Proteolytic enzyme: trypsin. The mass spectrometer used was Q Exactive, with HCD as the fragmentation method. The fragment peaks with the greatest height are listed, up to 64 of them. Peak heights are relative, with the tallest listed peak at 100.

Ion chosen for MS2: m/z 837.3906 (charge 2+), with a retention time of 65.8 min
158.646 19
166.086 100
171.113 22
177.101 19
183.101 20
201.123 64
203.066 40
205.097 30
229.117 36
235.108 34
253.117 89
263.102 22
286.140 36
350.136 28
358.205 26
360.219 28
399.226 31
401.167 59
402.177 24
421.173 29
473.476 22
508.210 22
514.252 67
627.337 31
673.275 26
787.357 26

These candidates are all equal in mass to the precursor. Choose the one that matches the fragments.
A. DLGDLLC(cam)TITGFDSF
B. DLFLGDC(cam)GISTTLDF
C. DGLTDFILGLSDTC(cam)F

A. Count the b and y ions that match: 9 for A, 2 for B and 2 for C.

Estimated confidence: secure
Interpreted peaks:
166.09  y1
171.11  LG internal
177.10  GF-CO internal
201.12  a2
203.07  DS internal
205.10  GF internal
229.12  b2
235.11  y2-H2O
253.12  y2
263.10  FD internal
286.14  b3
350.14  y3-H2O
401.17  b4
421.17  TGFD internal
514.25  b5
627.34  b6
673.28  y6
787.36  b7